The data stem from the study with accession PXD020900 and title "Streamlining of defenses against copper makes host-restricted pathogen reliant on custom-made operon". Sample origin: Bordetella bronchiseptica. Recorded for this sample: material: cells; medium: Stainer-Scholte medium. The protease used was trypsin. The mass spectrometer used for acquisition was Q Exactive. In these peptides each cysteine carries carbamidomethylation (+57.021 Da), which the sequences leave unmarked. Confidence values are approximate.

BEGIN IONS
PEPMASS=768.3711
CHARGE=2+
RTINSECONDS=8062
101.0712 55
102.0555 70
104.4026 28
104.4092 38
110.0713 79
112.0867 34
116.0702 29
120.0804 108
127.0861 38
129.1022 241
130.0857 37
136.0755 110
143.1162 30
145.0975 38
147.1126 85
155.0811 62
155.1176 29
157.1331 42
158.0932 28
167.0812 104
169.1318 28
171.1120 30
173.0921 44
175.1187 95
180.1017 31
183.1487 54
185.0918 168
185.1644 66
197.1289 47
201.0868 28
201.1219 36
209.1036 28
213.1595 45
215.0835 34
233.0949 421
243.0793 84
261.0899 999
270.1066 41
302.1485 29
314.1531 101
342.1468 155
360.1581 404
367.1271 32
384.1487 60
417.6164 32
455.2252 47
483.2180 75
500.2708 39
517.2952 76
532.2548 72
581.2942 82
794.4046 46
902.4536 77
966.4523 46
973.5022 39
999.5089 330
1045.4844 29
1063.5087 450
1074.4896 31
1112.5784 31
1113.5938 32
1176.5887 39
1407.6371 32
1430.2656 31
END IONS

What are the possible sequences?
{"EMVLPGDNVSM(+15.99)TVK": 0.90}

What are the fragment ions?
261.0899 b2, 1063.5087 y10, 233.0949 a2, 360.1581 b3, 999.5089 y10-CH4SO, 129.1022 y1-H2O, 342.1468 b3-H2O, 147.1126 y1, 243.0793 b2-H2O, 581.2942 y5, 902.4536 y9-CH4SO, 517.2952 y5-CH4SO, 483.2180 PGDNV internal, 532.2548 y10++, 102.0555 a1, 185.1644 VL-CO internal, 155.0811 PG internal, 384.1487 PGDN internal, 966.4523 y9, 794.4046 y7, 213.1595 VL internal, 270.1066 PGD internal, 1176.5887 y11, 127.0861 PG-CO internal, 130.0857 y1-NH3, 201.1219 TV internal